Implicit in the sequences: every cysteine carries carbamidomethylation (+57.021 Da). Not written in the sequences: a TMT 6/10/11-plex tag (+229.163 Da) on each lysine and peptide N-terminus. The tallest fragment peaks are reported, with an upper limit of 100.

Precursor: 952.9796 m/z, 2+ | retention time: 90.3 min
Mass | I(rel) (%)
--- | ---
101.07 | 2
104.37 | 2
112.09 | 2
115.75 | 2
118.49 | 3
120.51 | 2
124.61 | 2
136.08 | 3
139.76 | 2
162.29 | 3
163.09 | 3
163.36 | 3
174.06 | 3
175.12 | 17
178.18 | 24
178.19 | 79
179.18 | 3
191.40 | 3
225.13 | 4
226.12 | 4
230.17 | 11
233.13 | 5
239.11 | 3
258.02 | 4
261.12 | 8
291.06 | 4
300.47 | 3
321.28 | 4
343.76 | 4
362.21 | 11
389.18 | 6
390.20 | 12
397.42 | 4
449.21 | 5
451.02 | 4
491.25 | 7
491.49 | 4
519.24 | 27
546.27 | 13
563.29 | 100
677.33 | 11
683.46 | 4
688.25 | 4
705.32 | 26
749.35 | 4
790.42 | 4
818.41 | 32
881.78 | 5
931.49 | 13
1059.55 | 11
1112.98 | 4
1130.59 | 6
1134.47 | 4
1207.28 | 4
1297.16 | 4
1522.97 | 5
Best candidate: CEWLIQAPDPYQR, 99%
Elemental formula: C83[13C]4H130N21[15N]O24S
Calculated monoisotopic mass: 1903.9454 Da
Error: -0.4 ppm
Intensity explained: 61%
Protein match: Neuropilin-1 (NRP1, O14786)
Residues: 54-66
Species: Homo sapiens
Precursor neutral mass: 1903.945 Da
Fragment assignments: {"Q immonium": 101.07, "R-17 immonium": 112.09, "Y immonium": 136.08, "y1": 175.12, "whole tag": 230.17, "internal-PY-28": 233.13, "internal-PY": 261.12, "a1": 362.21, "internal-PYQ": 389.18, "b1": 390.20, "y3-17": 449.21, "a2": 491.25, "b2": 519.24, "y4-17": 546.27, "y4": 563.29, "a3": 677.33, "b3": 705.32, "a4": 790.42, "b4": 818.41, "b5": 931.49, "b6": 1059.55, "b7": 1130.59}

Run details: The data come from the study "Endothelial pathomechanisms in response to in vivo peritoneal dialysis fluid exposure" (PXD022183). The sample analysed here came from Homo sapiens. The proteins underwent trypsin digestion. MS/MS on Q Exactive, fragmentation by HCD.